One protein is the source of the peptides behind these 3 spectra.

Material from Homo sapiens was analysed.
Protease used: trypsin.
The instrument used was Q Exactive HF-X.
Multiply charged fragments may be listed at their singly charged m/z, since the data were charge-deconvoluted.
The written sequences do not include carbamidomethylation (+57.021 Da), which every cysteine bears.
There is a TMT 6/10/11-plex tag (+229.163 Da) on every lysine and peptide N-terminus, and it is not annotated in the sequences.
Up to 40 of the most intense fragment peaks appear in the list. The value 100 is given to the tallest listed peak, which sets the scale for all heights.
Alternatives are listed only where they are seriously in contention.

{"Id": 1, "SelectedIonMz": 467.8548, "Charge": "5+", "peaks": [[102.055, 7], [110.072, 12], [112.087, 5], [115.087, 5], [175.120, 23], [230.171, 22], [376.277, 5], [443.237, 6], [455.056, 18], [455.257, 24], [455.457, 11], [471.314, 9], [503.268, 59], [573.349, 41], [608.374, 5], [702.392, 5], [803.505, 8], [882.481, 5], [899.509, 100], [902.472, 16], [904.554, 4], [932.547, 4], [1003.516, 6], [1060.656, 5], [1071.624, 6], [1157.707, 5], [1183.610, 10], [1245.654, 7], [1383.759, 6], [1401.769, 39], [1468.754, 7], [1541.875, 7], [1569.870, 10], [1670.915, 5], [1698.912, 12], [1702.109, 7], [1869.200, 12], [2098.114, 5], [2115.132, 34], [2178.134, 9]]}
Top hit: KSEERPM(ox)TAEELRER - high, 99%
Labelled peaks:
102.055,imm. E
112.087,imm. R-NH3
175.120,y1
230.171,tag ion
443.237,y3-NH3
455.056,prec-CH4SO⁵⁺
455.257,prec-CH4SO⁵⁺ 13C
455.457,prec-CH4SO⁵⁺ 13C2
573.349,y4
702.392,y5
803.505,b3
902.472,y7
904.554,a4
932.547,b4
1003.516,y8
1071.624,b5-NH3
1183.610,y10-CH4SO
1468.754,y12-CH4SO
1569.870,b10-CH4SO
1698.912,b11-CH4SO

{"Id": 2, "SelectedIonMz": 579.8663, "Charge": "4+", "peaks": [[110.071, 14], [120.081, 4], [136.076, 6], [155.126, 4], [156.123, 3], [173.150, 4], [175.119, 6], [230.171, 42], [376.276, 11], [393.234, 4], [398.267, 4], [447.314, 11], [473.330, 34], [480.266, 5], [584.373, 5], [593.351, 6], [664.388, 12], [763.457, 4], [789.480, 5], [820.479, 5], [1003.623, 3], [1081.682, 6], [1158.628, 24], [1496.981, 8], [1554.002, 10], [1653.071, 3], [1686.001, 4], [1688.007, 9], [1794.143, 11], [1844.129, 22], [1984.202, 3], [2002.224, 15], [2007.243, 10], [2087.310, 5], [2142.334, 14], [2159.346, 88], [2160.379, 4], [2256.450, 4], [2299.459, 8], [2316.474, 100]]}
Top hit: YSLAVGPPKKDPK - high, 99%
Labelled peaks:
136.076,imm. Y
230.171,tag ion
376.276,y1
393.234,b1
473.330,y2
480.266,b2
593.351,b3
664.388,b4
763.457,b5
820.479,b6
1496.981,y7
1554.002,y8
1653.071,y9
1844.129,b11

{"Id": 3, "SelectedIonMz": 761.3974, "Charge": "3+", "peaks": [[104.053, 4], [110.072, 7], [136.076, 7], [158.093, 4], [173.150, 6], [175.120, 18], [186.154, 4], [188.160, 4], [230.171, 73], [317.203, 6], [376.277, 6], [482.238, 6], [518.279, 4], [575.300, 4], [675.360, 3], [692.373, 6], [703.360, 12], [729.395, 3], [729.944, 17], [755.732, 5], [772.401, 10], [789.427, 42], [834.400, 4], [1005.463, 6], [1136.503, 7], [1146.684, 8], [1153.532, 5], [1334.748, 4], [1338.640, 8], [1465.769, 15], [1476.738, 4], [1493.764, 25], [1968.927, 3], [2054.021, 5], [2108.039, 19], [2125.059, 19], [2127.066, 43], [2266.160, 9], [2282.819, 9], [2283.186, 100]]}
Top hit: SSNGQMNGMKPPLSGYR - high, 99%
Labelled peaks:
104.053,imm. M
136.076,imm. Y
158.093,y1-NH3
175.120,y1
230.171,tag ion
317.203,b1
482.238,y4
518.279,b3
575.300,b4
675.360,a5
692.373,y6
703.360,b5
772.401,y7-NH3
789.427,y7
834.400,b6
1005.463,b8
1136.503,b9
1146.684,y8
1334.748,y10
1465.769,a10
1476.738,b10-NH3
1493.764,b10

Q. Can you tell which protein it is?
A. Protein SPT2 homolog (SPTY2D1, Q68D10).

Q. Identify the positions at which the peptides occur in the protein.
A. YSLAVGPPKKDPK (23-35), KSEERPMTAEELRER (191-205), SSNGQMNGMKPPLSGYR (551-567).

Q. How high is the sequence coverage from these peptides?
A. That is 45 of 685 residues, so 7%.